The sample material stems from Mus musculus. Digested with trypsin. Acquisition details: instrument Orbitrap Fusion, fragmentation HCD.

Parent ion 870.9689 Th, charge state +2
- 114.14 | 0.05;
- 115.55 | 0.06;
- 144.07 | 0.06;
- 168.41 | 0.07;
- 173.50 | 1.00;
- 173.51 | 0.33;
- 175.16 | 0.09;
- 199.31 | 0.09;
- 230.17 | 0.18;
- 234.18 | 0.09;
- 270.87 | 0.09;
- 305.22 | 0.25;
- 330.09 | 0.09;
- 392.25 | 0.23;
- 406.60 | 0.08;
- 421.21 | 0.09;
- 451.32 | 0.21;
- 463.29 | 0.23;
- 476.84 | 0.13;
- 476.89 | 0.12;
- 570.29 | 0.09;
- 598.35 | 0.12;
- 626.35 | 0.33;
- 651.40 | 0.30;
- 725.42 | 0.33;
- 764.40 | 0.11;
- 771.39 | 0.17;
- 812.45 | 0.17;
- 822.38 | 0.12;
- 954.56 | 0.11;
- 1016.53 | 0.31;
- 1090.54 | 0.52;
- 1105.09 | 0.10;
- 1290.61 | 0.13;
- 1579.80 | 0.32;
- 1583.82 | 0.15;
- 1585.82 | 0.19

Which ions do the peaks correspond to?
y1 +K[+304.2071] 451.32, y3 +AE 651.40, y6 +SYD 1016.53, b1 +[+304.2071]-S 392.25, b2 +A 463.29, b3 +Y 626.35, b4 +V 725.42, b5 +S 812.45, b7 +YD 1090.54, b9 +AE 1290.61, a3 598.35, AYVS internal 421.21, cleaved tag 305.22

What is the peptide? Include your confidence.
[+304.2071]-SAYVSYDAEK[+304.2071]
Assignment confidence: very strong
Also possible: none

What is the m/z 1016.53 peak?
m/z 1016.53 is identified as y6, representing the last 6 residues (SYDAEK), charge 1+.

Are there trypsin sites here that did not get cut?
Zero.